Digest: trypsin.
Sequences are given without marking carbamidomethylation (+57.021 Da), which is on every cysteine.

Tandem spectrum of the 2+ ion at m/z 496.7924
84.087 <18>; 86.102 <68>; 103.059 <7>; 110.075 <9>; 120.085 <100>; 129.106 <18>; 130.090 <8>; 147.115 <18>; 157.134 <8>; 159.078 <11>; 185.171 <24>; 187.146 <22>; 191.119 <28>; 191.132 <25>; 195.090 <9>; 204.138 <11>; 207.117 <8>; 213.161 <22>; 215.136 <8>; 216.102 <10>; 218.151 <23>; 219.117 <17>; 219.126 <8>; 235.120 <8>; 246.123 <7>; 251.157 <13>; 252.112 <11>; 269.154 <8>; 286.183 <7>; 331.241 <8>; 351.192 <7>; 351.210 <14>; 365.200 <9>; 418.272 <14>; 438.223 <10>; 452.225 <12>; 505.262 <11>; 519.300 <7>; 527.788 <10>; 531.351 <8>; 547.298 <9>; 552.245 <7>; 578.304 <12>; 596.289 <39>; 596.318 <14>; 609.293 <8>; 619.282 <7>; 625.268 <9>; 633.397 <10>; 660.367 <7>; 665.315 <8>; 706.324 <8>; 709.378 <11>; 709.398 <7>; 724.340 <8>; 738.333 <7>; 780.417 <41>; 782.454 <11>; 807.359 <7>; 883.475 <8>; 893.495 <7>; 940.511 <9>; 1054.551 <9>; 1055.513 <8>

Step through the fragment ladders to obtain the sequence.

Precursor (2+) at m/z 496.7924: neutral mass 991.570 Da.

For the y series, read from the C-terminus and start from water plus a proton (19.018):
y1 147.115: +128.097 = K
y2 204.138: +57.023 = G
y3 351.210: +147.072 = F
y4 438.223: +87.013 = S
y 709.378: +271.155 = a gap (residues unknown)
y 780.417: +71.039 = A
y 893.495: +113.078 = L/I
From the last y ion to the whole peptide (MH+): 99.08 = V

These singly charged ions give only part of the sequence: VLA{271.155}SFGK. Each L may be isoleucine.

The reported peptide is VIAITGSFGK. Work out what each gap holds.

- ITG: calculated 271.153, observed 271.155
Its calculated mass is 991.570 Da, and the precursor gives 991.570.

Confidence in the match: 0.99
Peak labels: y8 780.417, a2 185.171, b2 213.161, y1 147.115, y1-18 129.106, y3 351.210, y6 596.318, y6-18 578.304, y2 204.138, y7 709.378, y4 438.223, y1-17 130.090, int. AIT 286.183, y9 893.495